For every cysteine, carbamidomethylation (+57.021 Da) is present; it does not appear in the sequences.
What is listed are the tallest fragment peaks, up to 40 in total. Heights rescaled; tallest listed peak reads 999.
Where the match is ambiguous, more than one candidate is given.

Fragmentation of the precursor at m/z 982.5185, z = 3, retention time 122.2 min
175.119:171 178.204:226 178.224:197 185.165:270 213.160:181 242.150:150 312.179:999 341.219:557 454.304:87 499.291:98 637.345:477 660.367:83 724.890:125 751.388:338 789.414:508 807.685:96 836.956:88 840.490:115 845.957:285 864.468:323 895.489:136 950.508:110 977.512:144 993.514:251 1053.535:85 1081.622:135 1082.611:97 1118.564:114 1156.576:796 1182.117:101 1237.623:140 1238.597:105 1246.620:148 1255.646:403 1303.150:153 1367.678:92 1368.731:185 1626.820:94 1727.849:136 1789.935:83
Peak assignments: {"175.119": "y_1", "185.165": "a_2", "213.160": "b_2", "242.150": "LQ internal", "312.179": "y_2", "341.219": "b_3", "454.304": "b_4", "499.291": "QIEK internal", "637.345": "y_5", "660.367": "b_12²⁺", "724.890": "b_13²⁺", "751.388": "y_6", "789.414": "b_14²⁺", "836.956": "b_15-H2O²⁺", "840.490": "b_7", "845.957": "b_15²⁺", "864.468": "y_7", "895.489": "b_16²⁺", "993.514": "y_8", "1053.535": "y_18²⁺", "1081.622": "b_10", "1156.576": "y_9", "1182.117": "y_20²⁺", "1237.623": "y_10-H2O", "1246.620": "y_21²⁺", "1255.646": "y_10", "1368.731": "y_11", "1626.820": "y_13", "1727.849": "y_14"}
Proposed peptide: VLQIEKEGAIHTEELVYELNPLDHR - 0.99
Modified residues: none
Formula: C131H209N35O42
Calculated mass: 2944.5294 Da
Explained intensity: 84%
Cleavages seen: 18 of 24
Observed mass: 2944.534 Da

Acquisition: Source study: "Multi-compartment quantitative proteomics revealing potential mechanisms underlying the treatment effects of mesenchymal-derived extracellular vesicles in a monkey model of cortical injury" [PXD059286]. Organism: Macaca mulatta. Recorded for this sample: material: depleted plasma; health: cortical injury of primary motor cortex; time: 14 days after injury (before second infusion). Proteins were proteolysed with trypsin. The spectra come from Orbitrap Fusion Lumos, and fragmentation was by HCD.